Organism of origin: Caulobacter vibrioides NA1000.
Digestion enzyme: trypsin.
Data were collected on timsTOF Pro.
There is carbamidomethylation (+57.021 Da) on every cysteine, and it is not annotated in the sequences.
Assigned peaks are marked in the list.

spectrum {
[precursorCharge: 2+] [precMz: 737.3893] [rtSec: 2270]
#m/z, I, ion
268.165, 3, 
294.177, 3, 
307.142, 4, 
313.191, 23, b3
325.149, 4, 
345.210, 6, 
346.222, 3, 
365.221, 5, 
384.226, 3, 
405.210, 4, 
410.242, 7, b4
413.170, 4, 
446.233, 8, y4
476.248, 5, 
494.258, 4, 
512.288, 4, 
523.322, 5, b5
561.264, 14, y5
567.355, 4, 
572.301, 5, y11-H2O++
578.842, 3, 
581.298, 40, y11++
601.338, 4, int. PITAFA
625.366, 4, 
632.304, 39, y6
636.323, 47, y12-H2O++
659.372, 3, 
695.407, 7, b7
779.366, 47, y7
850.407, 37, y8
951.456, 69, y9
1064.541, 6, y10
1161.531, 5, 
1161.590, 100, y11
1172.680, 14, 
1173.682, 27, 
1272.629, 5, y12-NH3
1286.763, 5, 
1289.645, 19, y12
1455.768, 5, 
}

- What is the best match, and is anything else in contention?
  1. LAQPITAFADAAER 99%

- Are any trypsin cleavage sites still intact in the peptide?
  No missed cleavages.

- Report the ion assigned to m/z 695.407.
  m/z 695.407 is identified as b7, representing the first 7 residues (LAQPITA), charge 1+.

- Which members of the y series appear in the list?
  y4, y5, y6, y7, y8, y9, y10, y11 and y12.